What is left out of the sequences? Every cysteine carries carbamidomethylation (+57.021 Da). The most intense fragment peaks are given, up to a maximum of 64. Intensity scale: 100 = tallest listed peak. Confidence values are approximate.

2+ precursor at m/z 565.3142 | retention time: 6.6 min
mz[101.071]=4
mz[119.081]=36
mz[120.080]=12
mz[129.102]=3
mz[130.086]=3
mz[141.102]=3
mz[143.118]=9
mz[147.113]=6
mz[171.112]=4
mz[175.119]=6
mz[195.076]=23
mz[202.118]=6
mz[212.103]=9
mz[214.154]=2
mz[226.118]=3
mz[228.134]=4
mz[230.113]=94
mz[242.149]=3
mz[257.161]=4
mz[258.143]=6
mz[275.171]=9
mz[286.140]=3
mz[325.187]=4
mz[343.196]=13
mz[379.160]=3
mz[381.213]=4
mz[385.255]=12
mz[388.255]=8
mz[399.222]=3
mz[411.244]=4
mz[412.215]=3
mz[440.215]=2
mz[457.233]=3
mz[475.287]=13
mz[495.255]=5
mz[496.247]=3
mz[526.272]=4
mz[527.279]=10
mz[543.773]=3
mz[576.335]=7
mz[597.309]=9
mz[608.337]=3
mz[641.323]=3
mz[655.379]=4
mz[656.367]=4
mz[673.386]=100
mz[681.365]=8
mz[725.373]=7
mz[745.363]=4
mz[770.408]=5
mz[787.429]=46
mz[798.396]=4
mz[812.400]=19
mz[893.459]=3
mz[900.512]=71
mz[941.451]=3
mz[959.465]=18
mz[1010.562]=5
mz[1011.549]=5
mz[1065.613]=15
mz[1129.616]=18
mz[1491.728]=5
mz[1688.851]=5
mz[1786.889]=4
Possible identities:
1. TQLNPTSLQK (confidence 99%)
Formula: C48H84N14O17
Precursor mass error: -0.0 ppm
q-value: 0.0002
Peak assignments: 101.07 is Imm-Q; 129.10 is y1-H2O; 130.09 is y1-NH3; 147.11 is y1; 202.12 is a2; 212.10 is b2-H2O; 214.15 is int QL-CO; 228.13 is int LN; 230.11 is b2; 242.15 is int QL; 257.16 is y2-H2O; 258.14 is y2-NH3; 275.17 is y2; 286.14 is int PTS; 325.19 is b3-H2O; 343.20 is b3; 388.26 is y3; 399.22 is int PTSL; 440.22 is b4-NH3; 475.29 is y4; 527.28 is int PTSLQ; 576.34 is y5; 655.38 is y6-H2O; 673.39 is y6; 770.41 is y7-NH3; 787.43 is y7; 900.51 is y8; 1010.56 is y9-H2O; 1011.55 is y9-NH3; 1129.62 is precursor

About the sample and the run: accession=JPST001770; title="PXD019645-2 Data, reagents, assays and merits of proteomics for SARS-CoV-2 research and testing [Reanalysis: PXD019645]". Enzyme: trypsin. The instrument was Orbitrap Fusion Lumos.